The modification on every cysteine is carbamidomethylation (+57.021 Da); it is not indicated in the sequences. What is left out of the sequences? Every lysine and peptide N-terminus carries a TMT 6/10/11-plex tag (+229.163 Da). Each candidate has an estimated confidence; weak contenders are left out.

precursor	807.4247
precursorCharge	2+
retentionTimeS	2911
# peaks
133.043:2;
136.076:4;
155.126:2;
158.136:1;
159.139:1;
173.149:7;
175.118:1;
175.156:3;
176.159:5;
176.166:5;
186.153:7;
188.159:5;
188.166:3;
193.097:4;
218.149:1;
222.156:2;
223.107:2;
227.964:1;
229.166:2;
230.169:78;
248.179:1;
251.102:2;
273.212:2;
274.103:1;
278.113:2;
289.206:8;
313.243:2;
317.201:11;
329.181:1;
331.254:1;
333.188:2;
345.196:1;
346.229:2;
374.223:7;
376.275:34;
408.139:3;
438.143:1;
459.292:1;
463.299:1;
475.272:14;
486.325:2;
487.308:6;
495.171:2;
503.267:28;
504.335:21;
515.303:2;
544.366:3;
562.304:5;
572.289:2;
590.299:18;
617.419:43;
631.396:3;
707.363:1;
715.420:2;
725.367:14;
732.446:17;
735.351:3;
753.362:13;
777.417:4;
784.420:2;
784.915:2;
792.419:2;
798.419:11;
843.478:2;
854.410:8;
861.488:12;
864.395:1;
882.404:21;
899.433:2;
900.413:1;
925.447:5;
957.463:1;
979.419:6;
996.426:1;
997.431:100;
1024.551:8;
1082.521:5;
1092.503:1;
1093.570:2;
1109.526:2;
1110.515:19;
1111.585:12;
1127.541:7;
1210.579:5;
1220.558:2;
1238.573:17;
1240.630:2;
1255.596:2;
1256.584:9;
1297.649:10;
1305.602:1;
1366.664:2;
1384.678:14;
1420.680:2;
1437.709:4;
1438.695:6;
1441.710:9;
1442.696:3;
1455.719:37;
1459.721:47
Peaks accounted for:
m/z 376.275: y1+
m/z 504.335: y2+
m/z 617.419: y3+
m/z 732.446: y4+
m/z 861.488: y5+
m/z 1024.551: y6+
m/z 1111.585: y7+
m/z 1240.630: y8+
m/z 1297.649: y9+
m/z 317.201: b1+
m/z 374.223: b2+
m/z 503.267: b3+
m/z 590.299: b4+
m/z 753.362: b5+
m/z 882.404: b6+
m/z 997.431: b7+
m/z 1110.515: b8+
m/z 1238.573: b9+
m/z 486.325: y2-H2O+
m/z 487.308: y2-NH3+
m/z 715.420: y4-NH3+
m/z 843.478: y5-H2O+
m/z 1093.570: y7-H2O+
m/z 572.289: b4-H2O+
m/z 735.351: b5-H2O+
m/z 864.395: b6-H2O+
m/z 979.419: b7-H2O+
m/z 1092.503: b8-H2O+
m/z 1220.558: b9-H2O+
m/z 289.206: a1+
m/z 346.229: a2+
m/z 475.272: a3+
m/z 562.304: a4+
m/z 725.367: a5+
m/z 854.410: a6+
m/z 1082.521: a8+
m/z 1210.579: a9+
m/z 798.419: precursor-H2O++
m/z 223.107: int(SY-CO)
m/z 251.102: int(SY)
m/z 274.103: int(GES)
m/z 408.139: int(YED)
m/z 495.171: int(SYED)
m/z 136.076: Y immonium
m/z 230.169: intact tag
Likeliest peptide: SGESYEDLQK
ID confidence: 0.99
Mods: only the fixed ones | Formula: C64[13C]8H114N14[15N]2O25 | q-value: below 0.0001 | Residues whose order the peaks leave open: none

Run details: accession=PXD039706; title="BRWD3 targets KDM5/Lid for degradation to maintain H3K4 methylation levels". The sample was taken from Drosophila melanogaster. The sample: material: embryos; time: 18-24 h after egg laying; extract: anti-HA immunoprecipitation; mixed conditions: BRWD3-HA IP and Oregon-R control IP, 3 replicates each. Cleavage enzyme: trypsin. MS2 spectra: HCD, acquired on Orbitrap Fusion.